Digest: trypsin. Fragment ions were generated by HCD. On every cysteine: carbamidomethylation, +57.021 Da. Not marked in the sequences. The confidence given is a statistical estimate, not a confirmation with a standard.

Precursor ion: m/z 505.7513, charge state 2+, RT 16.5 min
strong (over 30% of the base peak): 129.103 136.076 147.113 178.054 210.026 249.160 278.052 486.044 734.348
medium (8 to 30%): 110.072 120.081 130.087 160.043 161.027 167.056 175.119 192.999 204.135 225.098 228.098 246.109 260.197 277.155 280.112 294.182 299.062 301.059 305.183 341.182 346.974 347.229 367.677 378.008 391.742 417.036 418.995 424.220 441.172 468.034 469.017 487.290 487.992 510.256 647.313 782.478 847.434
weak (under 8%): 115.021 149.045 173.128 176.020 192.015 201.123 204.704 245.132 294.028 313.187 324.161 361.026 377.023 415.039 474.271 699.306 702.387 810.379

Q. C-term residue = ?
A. Lysine (K)

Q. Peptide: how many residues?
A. Peptide length = 8 residues.

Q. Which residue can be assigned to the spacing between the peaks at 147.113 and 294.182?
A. Delta = 147.069; match: phenylalanine (F) (residue mass 147.068).

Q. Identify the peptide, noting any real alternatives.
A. YLSHSEFK
How sure: 0.99

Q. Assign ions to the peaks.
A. y1 147.113, y2 294.182, y4 510.256, y5 647.313, y5^2 324.161, y6 734.348, y6^2 367.677, y7 847.434, y7^2 424.220, b2 277.155, y1-H2O 129.103, y1-NH3 130.087, b6-H2O 699.306, a2 249.160, int SHSE 441.172, Imm-H 110.072, Imm-F 120.081, Imm-Y 136.076

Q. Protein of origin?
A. Stalled ribosome sensor GCN1 (GCN1, Q92616), residues 252 to 259.

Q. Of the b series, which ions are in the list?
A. b2.

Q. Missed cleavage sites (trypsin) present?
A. No missed sites.